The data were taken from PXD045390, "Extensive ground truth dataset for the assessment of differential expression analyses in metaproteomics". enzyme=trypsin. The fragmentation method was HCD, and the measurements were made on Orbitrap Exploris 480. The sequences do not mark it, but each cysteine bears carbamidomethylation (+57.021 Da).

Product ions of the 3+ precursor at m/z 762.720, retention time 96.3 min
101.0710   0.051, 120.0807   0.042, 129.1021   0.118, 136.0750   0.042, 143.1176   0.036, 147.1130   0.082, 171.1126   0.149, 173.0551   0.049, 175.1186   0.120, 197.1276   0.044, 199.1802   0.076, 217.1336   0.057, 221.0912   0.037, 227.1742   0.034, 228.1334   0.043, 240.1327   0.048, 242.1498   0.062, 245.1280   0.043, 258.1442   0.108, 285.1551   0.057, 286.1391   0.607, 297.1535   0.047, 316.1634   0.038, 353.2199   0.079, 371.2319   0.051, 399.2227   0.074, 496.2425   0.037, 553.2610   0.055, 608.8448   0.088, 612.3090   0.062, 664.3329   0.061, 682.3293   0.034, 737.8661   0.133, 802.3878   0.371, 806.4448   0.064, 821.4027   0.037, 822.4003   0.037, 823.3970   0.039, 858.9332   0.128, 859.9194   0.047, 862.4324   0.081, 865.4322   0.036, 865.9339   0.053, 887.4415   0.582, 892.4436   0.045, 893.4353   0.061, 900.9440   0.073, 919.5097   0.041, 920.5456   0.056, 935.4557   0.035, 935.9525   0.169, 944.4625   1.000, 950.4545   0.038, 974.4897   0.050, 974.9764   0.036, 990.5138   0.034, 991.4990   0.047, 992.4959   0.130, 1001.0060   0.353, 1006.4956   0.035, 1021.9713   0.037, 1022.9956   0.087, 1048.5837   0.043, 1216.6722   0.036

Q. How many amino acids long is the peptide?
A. The peptide has 20 residues.

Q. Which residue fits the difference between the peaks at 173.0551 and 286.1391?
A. For a gap of 113.0840, the match is leucine or isoleucine (L/I), with residue mass 113.0841.

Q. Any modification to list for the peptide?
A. Nope.

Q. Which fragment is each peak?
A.
m/z 120.0807: immonium F
m/z 143.1176: internal GI-CO
m/z 171.1126: internal GI
m/z 173.0551: b2
m/z 175.1186: y1
m/z 199.1802: internal II-CO
m/z 227.1742: internal II
m/z 228.1334: internal IN
m/z 258.1442: a3
m/z 285.1551: internal ING
m/z 286.1391: b3
m/z 399.2227: b4
m/z 496.2425: b5-NH3
m/z 553.2610: b6-NH3
m/z 612.3090: y5
m/z 664.3329: y11^2
m/z 737.8661: y12^2
m/z 802.3878: y13^2
m/z 858.9332: y14^2
m/z 887.4415: y15^2
m/z 935.4557: y16-H2O^2
m/z 935.9525: y16-NH3^2
m/z 944.4625: y16^2
m/z 992.4959: y17-NH3^2
m/z 1001.0060: y17^2

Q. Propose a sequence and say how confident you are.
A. GDIINGIEFTEESRIPNPER
How sure: high